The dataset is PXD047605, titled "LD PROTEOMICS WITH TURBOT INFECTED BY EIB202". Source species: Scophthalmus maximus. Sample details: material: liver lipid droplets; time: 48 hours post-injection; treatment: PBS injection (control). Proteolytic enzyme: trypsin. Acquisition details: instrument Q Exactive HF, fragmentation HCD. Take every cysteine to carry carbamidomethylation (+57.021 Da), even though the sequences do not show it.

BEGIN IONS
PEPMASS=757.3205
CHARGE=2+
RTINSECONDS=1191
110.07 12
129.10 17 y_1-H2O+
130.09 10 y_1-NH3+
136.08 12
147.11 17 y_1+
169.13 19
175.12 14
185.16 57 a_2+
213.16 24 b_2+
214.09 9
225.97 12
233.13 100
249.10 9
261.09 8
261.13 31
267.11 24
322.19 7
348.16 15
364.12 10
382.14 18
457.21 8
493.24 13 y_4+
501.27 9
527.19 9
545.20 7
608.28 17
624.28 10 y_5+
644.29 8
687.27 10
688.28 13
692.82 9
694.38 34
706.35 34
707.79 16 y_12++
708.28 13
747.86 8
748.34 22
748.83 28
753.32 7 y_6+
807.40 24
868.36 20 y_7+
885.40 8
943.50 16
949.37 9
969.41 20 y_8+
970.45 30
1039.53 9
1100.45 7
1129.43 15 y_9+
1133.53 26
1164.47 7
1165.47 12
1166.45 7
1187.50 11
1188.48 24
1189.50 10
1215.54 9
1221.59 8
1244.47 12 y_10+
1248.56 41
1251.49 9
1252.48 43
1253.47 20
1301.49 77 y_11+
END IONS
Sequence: VLGDCTDEMSCVK
Match confidence: near certain, 99%
Other possibilities: none found
Calculated monoisotopic mass: 1512.6259 Da | Precursor mass error: +0.4 ppm | Explained intensity: 27% | Cleavages seen: 10 of 12 | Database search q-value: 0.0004 | Residues whose order the peaks leave open: S10-V12